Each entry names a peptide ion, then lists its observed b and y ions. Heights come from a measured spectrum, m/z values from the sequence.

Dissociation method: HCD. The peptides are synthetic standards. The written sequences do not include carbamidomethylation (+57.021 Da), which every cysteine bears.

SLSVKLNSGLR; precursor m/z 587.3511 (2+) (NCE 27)
999.5833, int 2 b10
973.5789, int 29 y9
886.5469, int 13 y8
829.4778, int 1 b8
787.4785, int 54 y7
742.4457, int 2 b7
659.3835, int 65 y6
628.4028, int 11 b6
546.2994, int 32 y5
543.8351, int 10 y10++
515.3188, int 3 b5
487.2931, int 100 y9++
443.7771, int 19 y8++
432.2565, int 6 y4
394.2429, int 24 y7++
387.2238, int 6 b4
345.2245, int 3 y3
288.1554, int 27 b3
201.1234, int 29 b2
175.1190, int 8 y1

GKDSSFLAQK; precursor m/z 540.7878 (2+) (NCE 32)
934.4629, int 5 b9
895.4520, int 100 y8
806.4043, int 9 b8
780.4250, int 36 y7
735.3672, int 9 b7
693.3930, int 16 y6
622.2831, int 6 b6
606.3610, int 10 y5
512.2771, int 12 y9++
475.2147, int 3 b5
467.7351, int 1 b9++
459.2926, int 12 y4
403.7058, int 1 b8++
388.1827, int 6 b4
368.1872, int 1 b7++
346.2085, int 29 y3
301.1506, int 21 b3
275.1714, int 18 y2
186.1237, int 54 b2
147.1128, int 20 y1

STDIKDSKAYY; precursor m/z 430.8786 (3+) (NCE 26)
875.4469, int 8 b8
874.4305, int 19 y7
747.3519, int 8 b7
746.3356, int 26 y6
631.3086, int 8 y5
602.2982, int 72 y10++
555.2773, int 8 b10++
551.7744, int 100 y9++
494.2609, int 56 y8++
437.7189, int 30 y7++
345.1445, int 16 y2
304.1139, int 13 b3
189.0870, int 29 b2
182.0812, int 62 y1

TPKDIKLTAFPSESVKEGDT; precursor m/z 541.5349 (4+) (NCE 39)
968.5775, int 6 b9
864.3945, int 12 y8
796.4927, int 11 b7
735.3519, int 41 y7
683.4086, int 23 b6
650.3690, int 21 b12++
648.3199, int 24 y6
558.3266, int 41 b10++
555.3137, int 39 b5
549.2515, int 94 y5
484.7924, int 31 b9++
449.2738, int 8 b8++
442.2296, int 50 b4
421.1565, int 8 y4
398.7500, int 9 b7++
342.2080, int 7 b6++
327.2027, int 13 b3
235.0925, int 7 y2
199.1077, int 26 b2
120.0655, int 100 y1

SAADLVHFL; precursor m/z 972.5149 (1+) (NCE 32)
841.4203, int 30 b8
814.4457, int 3 y7
743.4086, int 2 y6
694.3519, int 57 b7
628.3817, int 5 y5
557.2930, int 29 b6
515.2977, int 12 y4
458.2245, int 42 b5
416.2292, int 100 y3
345.1405, int 36 b4
279.1703, int 12 y2
230.1135, int 4 b3
159.0764, int 6 b2

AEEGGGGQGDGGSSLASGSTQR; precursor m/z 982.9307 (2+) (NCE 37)
1635.7317, int 7 y19
1578.7102, int 4 y18
1521.6888, int 11 y17
1464.6674, int 19 y16
1407.6459, int 10 y15
1279.5873, int 75 y14
1222.5658, int 31 y13
1107.5389, int 100 y12
1050.5175, int 27 y11
993.4960, int 31 y10
906.4639, int 38 y9
819.4319, int 26 y8
706.3478, int 83 y7
686.2740, int 4 b8
635.3107, int 75 y6
558.2155, int 3 b7
548.2787, int 41 y5
491.2572, int 13 y4
404.2252, int 16 y3
303.1775, int 8 y2
201.0870, int 28 b2
175.1190, int 32 y1

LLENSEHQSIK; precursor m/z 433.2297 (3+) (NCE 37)
1071.5065, int 11 y9
942.4639, int 27 y8
828.4210, int 39 y7
741.3890, int 19 y6
612.3464, int 66 y5
592.7990, int 2 y10++
536.2569, int 7 y9++
519.7462, int 1 b9++
475.2875, int 43 y4
471.7356, int 13 y8++
414.7141, int 13 y7++
347.2289, int 35 y3
306.6768, int 14 y5++
260.1969, int 19 y2
227.1754, int 24 b2
147.1128, int 100 y1

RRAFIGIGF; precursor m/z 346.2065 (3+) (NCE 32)
701.4205, int 32 b6
436.2667, int 12 b8++
407.7560, int 9 b7++
351.2139, int 93 b6++
322.7032, int 11 b5++
266.1612, int 17 b4++
223.1077, int 24 y2
166.0863, int 100 y1
157.1084, int 5 b2++

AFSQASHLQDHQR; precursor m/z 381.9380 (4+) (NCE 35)
796.4060, int 79 y6
683.3220, int 93 y5
653.8160, int 12 y11++
555.2634, int 45 y4
546.2707, int 47 y9++
510.7521, int 34 y8++
467.2361, int 65 y7++
440.2365, int 100 y3
398.7067, int 12 y6++
303.1775, int 41 y2
220.6219, int 11 y3++
219.1128, int 15 b2
175.1190, int 81 y1

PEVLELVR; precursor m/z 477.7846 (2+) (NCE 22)
857.5091, int 32 y7
728.4665, int 92 y6
629.3981, int 55 y5
568.2977, int 14 b5
516.3140, int 27 y4
439.2551, int 19 b4
387.2714, int 13 y3
326.1711, int 52 b3
227.1026, int 100 b2
175.1190, int 11 y1